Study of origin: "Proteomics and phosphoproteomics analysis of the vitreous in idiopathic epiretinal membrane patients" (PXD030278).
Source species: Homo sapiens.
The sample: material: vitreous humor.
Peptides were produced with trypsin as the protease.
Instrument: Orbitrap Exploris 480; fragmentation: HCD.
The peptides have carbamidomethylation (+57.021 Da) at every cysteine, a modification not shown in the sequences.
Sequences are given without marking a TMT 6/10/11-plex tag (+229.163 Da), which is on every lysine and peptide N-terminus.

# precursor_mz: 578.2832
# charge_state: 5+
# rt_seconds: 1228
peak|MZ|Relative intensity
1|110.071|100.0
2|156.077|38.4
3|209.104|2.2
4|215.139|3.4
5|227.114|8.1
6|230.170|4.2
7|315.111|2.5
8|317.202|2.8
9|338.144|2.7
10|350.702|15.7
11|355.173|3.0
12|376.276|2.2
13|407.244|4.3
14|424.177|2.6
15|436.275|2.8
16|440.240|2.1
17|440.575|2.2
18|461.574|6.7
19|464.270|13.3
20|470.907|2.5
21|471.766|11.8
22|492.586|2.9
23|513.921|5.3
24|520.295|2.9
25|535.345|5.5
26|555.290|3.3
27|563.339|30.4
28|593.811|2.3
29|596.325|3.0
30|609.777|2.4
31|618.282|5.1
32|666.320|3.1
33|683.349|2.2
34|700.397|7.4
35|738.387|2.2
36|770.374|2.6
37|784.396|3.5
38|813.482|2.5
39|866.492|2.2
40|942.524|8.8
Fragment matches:
  156.077 y1
  227.114 y2
  355.173 y3
  555.290 y5
  683.349 y6
  784.396 y7
  618.282 y11^2
  317.202 b1
  464.270 b2
  563.339 b3
  700.397 b4
  350.702 b4^2
  813.482 b5
  407.244 b5^2
  942.524 b6
  471.766 b6^2
  520.295 b7^2
  593.811 b8^2
  470.907 b10^3
  770.374 b11^2
  513.921 b11^3
  209.104 y2-H2O
  338.144 y3-NH3
  666.320 y6-NH3
  436.275 a2
  535.345 a3
  315.111 int PCG
  110.071 H immonium
  230.170 cleaved tag
Putative peptide: SFVHLEPM(+15.99)SHELPCGHTQTVQAH
Confidence in the match: fairly confident
Could also be: SFVHLEP(+15.99)MSHELPCGHTQTVQAH (doubtful)
Molecular formula: C122[13C]4H192N35[15N]O38S2; Explained intensity: 90%; Protein: Alpha-2-macroglobulin (A2M, P01023); Species: Homo sapiens; Peptide ends: one end was not made by the enzyme; Residues the ladder does not order: S9-H10, P13-H16, T19-V20